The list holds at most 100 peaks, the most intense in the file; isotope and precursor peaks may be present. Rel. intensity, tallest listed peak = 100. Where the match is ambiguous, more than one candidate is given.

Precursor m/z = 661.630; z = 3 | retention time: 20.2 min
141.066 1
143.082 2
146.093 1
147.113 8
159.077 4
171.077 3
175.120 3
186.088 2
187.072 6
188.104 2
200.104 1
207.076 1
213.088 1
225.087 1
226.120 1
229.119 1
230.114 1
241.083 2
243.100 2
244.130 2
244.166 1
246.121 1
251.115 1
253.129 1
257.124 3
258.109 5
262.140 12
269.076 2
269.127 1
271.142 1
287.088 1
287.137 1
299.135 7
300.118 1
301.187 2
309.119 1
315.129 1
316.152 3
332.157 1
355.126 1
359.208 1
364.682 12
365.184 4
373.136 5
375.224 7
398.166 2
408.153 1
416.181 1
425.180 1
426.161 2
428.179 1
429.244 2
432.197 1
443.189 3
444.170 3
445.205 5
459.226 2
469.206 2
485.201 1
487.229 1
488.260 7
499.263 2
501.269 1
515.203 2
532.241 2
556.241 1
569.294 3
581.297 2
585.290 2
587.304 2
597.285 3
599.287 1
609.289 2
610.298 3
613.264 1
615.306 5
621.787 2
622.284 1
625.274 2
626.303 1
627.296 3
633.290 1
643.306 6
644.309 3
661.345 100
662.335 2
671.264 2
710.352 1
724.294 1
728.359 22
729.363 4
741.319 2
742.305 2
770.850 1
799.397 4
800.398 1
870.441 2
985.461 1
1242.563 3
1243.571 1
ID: GEAGQP[Oxidation]GQP[Oxidation]GSDAAP[Oxidation]GEQGPK [leaning, 75%]
Measured neutral mass: 1981.868 Da
Peak annotations: 147.113 y1; 244.166 y2; 301.187 y3; 429.244 y4; 615.306 y6; 728.359 y7; 364.682 y7++; 799.397 y8; 870.441 y9; 985.461 y10; 1242.563 y13; 621.787 y13++; 770.850 y16++; 187.072 b2; 258.109 b3; 315.129 b4; 443.189 b5; 556.241 b6; 613.264 b7; 741.319 b8; 710.352 y7-H2O; 425.180 b5-H2O; 426.161 b5-NH3; 724.294 b8-NH3; 159.077 a2; 230.114 a3; 287.137 a4; 257.124 AGQ internal; 299.135 GQP[Oxidation] internal; 300.118 P[Oxidation]GE internal; 373.136 P[Oxidation]GSD internal; 428.179 P[Oxidation]GEQ internal; 469.206 P[Oxidation]GQP[Oxidation]G internal; 485.201 P[Oxidation]GEQG internal; 365.184 y7++ 13C; 622.284 y13++ 13C; 729.363 y7 13C; 800.398 y8 13C; 1243.571 y13 13C

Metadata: Organisms in this study: Caenorhabditis elegans and Homo sapiens. Digestion enzyme: trypsin. Instrument: Q Exactive HF (fragmentation by HCD).